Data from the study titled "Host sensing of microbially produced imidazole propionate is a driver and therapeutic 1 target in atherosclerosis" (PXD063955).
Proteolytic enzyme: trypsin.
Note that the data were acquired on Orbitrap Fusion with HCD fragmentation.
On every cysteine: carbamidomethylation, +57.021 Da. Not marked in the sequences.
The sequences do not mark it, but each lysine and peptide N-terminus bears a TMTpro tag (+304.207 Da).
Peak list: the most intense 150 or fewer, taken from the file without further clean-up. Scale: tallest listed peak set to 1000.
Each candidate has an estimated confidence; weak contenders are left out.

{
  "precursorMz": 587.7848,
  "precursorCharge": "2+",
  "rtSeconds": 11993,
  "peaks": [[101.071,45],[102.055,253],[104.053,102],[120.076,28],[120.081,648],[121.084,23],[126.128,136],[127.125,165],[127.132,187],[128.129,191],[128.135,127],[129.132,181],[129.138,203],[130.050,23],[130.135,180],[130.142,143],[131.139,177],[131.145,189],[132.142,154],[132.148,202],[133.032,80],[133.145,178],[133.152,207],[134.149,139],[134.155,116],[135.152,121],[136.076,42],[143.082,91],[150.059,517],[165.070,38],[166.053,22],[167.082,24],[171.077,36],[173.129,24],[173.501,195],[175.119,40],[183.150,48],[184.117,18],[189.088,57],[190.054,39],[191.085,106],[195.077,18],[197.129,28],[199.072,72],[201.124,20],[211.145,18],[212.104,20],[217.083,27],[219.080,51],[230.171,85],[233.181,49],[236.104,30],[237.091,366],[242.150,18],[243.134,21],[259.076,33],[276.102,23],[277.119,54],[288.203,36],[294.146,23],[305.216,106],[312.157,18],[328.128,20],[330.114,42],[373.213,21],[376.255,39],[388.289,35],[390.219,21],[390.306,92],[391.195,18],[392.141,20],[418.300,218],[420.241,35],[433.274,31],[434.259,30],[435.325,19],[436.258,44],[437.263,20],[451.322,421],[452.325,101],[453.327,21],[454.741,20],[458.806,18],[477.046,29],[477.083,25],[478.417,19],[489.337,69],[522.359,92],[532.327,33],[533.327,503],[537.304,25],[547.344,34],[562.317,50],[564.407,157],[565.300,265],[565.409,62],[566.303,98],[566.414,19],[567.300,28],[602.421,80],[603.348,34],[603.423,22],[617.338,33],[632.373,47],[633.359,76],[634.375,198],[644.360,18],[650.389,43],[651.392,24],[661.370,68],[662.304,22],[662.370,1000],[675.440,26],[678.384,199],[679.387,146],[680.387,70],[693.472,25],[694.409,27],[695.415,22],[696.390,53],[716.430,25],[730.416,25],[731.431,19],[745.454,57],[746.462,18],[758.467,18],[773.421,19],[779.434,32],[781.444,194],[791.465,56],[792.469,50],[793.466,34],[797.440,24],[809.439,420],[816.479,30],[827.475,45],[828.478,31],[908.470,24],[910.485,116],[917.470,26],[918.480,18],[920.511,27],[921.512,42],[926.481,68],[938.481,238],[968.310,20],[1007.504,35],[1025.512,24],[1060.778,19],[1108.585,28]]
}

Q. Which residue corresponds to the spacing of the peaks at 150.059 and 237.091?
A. Here the gap is 87.032, a match for serine (S) with its residue mass of 87.032.

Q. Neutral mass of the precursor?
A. 1173.555 Da. Working: subtract the proton mass 1.00728 from the m/z, then multiply by 2.

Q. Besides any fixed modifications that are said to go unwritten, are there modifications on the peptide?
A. No, none.

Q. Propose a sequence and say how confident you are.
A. IDEFESM
Confidence: 90%
Could also be: none close

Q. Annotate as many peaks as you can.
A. imm(E) at 102.055, imm(M) at 104.053, imm(F) at 120.081, imm(F)+i at 121.084, reporter at 126.128, reporter at 127.125, reporter at 127.132, reporter at 128.129, reporter at 128.135, reporter at 129.132, reporter at 129.138, reporter at 130.135, reporter at 130.142, reporter at 131.139, reporter at 131.145, reporter at 132.142, reporter at 132.148, reporter at 133.145, reporter at 133.152, reporter at 134.149, reporter at 134.155, reporter at 135.152, y1 at 150.059, internal ES-CO at 189.088, internal ES-H2O at 199.072, internal ES at 217.083, y2-H2O at 219.080, y2 at 237.091, internal EF at 277.119, intact tag at 305.216, a1 at 390.306, b1 at 418.300, b2 at 533.327, a3 at 634.375, b3-H2O at 644.360, b3 at 662.370, a4 at 781.444, b4 at 809.439, a5 at 910.485, b5 at 938.481, b6-H2O at 1007.504, b6 at 1025.512

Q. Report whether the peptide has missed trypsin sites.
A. No, none.

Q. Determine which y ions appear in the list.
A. y1 and y2.